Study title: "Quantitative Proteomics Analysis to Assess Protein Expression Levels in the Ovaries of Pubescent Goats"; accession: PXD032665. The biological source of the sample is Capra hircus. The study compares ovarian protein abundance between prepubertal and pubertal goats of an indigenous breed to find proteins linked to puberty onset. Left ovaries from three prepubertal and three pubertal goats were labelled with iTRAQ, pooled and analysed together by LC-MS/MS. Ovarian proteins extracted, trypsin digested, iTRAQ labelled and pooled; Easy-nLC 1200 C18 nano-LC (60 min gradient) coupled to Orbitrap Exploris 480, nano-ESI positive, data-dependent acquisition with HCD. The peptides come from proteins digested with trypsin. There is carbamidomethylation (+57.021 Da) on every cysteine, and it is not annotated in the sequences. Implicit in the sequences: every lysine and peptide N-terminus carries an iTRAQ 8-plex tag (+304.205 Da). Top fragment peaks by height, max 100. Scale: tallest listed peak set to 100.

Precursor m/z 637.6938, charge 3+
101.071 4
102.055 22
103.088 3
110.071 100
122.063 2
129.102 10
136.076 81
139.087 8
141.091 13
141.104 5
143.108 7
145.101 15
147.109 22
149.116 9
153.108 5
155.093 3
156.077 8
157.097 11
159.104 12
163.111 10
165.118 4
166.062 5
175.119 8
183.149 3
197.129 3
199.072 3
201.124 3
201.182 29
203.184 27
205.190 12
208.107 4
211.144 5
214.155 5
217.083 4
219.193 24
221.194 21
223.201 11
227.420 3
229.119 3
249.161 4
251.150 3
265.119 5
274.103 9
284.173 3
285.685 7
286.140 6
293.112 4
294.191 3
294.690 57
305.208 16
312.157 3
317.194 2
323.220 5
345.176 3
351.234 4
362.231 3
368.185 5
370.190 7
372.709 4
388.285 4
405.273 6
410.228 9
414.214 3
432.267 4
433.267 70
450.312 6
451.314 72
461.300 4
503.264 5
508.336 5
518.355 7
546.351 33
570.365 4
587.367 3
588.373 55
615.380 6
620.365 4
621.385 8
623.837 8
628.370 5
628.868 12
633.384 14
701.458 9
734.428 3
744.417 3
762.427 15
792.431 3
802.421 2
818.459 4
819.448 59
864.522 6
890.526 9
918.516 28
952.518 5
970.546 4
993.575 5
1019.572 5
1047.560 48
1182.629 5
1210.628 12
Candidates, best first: {"QISEGVEYIHK": "almost certain"}
Chemical formula: C72[13C]14H139N21[15N]2O25 | Mass error: -6.6 ppm | Matched intensity: 64% | Backbone bonds with an ion: 10 of 10
Fragment ions: 451.314 [y1] | 588.373 [y2] | 294.690 [y2++] | 701.458 [y3] | 351.234 [y3++] | 864.522 [y4] | 993.575 [y5] | 433.267 [b1] | 546.351 [b2] | 633.384 [b3] | 762.427 [b4] | 819.448 [b5] | 918.516 [b6] | 1047.560 [b7] | 1210.628 [b8] | 570.365 [y2-H2O] | 615.380 [b3-H2O] | 744.417 [b4-H2O] | 802.421 [b5-NH3] | 405.273 [a1] | 518.355 [a2] | 734.428 [a4] | 890.526 [a6] | 1182.629 [a8] | 129.102 [internal GV-CO] | 157.097 [internal GV] | 199.072 [internal SE-H2O] | 201.124 [internal IS] | 217.083 [internal SE] | 229.119 [internal VE] | 251.150 [internal IH] | 265.119 [internal EY-CO] | 274.103 [internal SEG] | 286.140 [internal EGV] | 293.112 [internal EY] | 414.214 [internal YIH] | 101.071 [imm. Q] | 102.055 [imm. E] | 110.071 [imm. H] | 136.076 [imm. Y]